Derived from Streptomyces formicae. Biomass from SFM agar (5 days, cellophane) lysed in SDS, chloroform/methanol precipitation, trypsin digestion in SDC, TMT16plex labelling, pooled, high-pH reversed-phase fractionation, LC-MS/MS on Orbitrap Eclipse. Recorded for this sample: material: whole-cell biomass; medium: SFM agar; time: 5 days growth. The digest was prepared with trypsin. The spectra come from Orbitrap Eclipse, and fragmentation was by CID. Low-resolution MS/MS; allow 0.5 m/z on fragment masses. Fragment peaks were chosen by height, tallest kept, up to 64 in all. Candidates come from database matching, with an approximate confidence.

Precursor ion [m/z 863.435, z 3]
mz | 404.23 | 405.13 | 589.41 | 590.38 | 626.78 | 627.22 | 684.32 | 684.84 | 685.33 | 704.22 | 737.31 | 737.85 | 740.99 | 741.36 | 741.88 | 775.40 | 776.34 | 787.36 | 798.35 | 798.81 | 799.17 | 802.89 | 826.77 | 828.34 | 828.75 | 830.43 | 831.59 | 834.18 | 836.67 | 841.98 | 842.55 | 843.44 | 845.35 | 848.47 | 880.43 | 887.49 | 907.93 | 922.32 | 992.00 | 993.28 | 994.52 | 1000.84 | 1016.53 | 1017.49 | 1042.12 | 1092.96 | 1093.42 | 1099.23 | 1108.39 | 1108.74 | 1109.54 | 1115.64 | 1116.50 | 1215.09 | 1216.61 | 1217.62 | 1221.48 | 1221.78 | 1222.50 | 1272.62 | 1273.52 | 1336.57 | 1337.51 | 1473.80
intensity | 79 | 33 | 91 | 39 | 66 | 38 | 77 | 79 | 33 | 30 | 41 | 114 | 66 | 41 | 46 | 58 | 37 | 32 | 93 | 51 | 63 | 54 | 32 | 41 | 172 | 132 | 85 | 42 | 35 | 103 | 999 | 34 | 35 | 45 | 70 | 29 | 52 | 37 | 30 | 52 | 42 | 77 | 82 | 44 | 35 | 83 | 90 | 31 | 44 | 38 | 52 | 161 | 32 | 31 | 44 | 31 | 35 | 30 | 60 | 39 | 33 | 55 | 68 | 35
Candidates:
1. [TMTpro]-VPLTDGEVHDLDAM[Oxidation]ADAITER (99%)
Mods: a TMTpro tag on the N-terminus and oxidation on M14
Formula: C103[13C]7H179N27[15N]2O40S
Theoretical neutral mass: 2587.2760 Da
Cleavages seen: 12 of 20
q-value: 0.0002
Protein: Aromatic amino acid aminotransferase (pat, A0A291QBL9)
Taxon: Streptomyces formicae
Fragment assignments:
* 589.41 = y5
* 775.40 = y7
* 922.32 = y8
* 1108.39 = y10
* 1221.48 = y11
* 1336.57 = y12
* 737.31 = y13 2+
* 1093.42 = y20 2+
* 404.23 = b1
* 830.43 = b5
* 887.49 = b6
* 1016.53 = b7
* 1115.64 = b8
* 626.78 = b9 2+
* 684.32 = b10 2+
* 740.99 = b11 2+
* 798.35 = b12 2+
* 842.55 = y15-H2O 2+
* 590.38 = y5 M+1
* 776.34 = y7 M+1
* 831.59 = b5 M+1
* 1017.49 = b7 M+1
* 1116.50 = b8 M+1